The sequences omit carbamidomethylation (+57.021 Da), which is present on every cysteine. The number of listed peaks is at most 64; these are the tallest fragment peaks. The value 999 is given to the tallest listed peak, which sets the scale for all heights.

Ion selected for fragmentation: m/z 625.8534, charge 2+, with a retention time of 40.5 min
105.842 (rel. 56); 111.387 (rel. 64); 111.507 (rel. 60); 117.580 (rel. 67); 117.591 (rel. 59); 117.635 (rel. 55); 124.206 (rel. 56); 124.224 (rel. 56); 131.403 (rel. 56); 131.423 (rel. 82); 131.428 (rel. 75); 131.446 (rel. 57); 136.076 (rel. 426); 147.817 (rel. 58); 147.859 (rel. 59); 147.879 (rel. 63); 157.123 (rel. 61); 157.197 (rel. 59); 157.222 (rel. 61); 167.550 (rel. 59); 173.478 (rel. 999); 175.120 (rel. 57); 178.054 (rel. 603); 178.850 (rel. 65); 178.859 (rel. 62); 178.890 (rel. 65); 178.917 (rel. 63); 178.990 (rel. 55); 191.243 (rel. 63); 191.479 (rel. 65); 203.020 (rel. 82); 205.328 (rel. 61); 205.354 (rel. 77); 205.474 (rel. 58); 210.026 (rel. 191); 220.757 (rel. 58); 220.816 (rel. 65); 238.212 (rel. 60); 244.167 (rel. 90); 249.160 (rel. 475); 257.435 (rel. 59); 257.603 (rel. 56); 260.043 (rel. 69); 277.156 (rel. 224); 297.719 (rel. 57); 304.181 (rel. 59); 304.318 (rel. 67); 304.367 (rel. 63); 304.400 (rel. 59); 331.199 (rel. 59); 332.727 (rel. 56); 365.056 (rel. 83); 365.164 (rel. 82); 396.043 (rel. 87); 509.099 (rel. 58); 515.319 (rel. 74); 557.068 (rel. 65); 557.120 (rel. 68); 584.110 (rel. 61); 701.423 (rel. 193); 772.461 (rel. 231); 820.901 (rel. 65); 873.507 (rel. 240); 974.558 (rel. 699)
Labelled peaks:
974.558: y10
249.160: a2
136.076: Imm-Y
873.507: y9
772.461: y8
277.156: b2
701.423: y7
244.167: y2
515.319: y5
331.199: y3
Putative peptide: LYTTASVIASPK
Match confidence: confident, 99%
Modified residues: none
Formula: C57H95N13O18
Theoretical neutral mass: 1249.6918 Da
Intensity explained: 35%
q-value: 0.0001
Source protein: Type-2 restriction enzyme (DVUA0020, Q72WR9)
Location: 199-210
Protein's organism: Nitratidesulfovibrio vulgaris

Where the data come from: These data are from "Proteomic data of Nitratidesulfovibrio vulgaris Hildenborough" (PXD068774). The biological source of the sample is Nitratidesulfovibrio vulgaris str. Hildenborough. Recorded for this sample: strain: Hildenborough DSM 644; material: whole cell pellet; treatment: no sulfamethoxazole; dose: 0 µM; medium: hydrogen, acetate, sulfate; time: day 31, late stationary phase; extract: tryptic digest of crude extract. enzyme=trypsin. Instrument used: Orbitrap Fusion. Fragmentation used: HCD.